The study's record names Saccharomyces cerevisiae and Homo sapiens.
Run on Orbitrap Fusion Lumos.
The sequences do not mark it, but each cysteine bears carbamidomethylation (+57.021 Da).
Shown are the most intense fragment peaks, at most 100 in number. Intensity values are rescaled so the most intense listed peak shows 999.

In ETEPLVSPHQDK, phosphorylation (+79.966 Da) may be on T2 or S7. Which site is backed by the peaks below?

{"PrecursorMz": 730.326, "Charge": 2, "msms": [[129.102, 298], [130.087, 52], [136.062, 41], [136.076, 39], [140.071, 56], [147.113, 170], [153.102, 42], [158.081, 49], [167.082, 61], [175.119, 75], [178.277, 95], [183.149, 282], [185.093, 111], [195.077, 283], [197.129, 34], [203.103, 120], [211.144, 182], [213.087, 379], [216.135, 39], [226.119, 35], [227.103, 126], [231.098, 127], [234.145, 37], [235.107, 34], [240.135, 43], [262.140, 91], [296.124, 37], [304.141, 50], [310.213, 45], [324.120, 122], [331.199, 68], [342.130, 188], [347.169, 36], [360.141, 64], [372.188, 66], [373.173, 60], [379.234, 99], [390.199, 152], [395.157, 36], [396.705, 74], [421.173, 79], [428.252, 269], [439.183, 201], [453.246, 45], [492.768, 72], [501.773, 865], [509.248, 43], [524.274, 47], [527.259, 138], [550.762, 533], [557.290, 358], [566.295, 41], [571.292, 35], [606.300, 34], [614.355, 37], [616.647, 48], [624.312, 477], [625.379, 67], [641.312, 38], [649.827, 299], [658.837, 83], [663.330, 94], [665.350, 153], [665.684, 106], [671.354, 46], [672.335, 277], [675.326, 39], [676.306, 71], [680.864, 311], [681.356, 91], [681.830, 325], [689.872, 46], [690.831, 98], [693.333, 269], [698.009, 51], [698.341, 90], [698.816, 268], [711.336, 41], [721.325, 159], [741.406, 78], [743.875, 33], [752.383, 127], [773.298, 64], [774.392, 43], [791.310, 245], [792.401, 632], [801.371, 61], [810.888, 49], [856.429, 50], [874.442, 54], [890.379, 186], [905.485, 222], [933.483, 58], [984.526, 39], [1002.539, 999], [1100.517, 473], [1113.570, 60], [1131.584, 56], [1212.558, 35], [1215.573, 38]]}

The site of modification is S7; the peptide is ETEPLVS(ph)PHQDK. b2 at 231.098, y6 at 791.310 and y7 at 890.379 can be matched with the modification on S7, but not with it on T2.

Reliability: 0.99
Assigned peaks: 129.10 y1-H2O, 130.09 y1-NH3, 147.11 y1, 183.15 internal PL-CO, 203.10 a2, 211.14 internal PL, 213.09 b2-H2O, 227.10 internal EP, 231.10 b2, 262.14 y2, 310.21 internal PLV, 342.13 b3-H2O, 347.17 y6-H3PO4++, 360.14 b3, 372.19 y3-H2O, 373.17 y3-NH3, 390.20 y3, 396.71 y7-H3PO4++, 439.18 b4-H2O, 453.25 y8-H3PO4++, 501.77 y9-H3PO4++, 509.25 y4-H2O, 527.26 y4, 550.76 y9++, 566.30 y10-H3PO4++, 606.30 y5-H2O, 624.31 y5, 693.33 y6-H3PO4, 721.33 prec-H2O++, 773.30 y6-H2O, 791.31 y6, 792.40 y7-H3PO4, 890.38 y7, 905.49 y8-H3PO4, 1002.54 y9-H3PO4, 1100.52 y9, 1131.58 y10-H3PO4, 1215.57 b11-H3PO4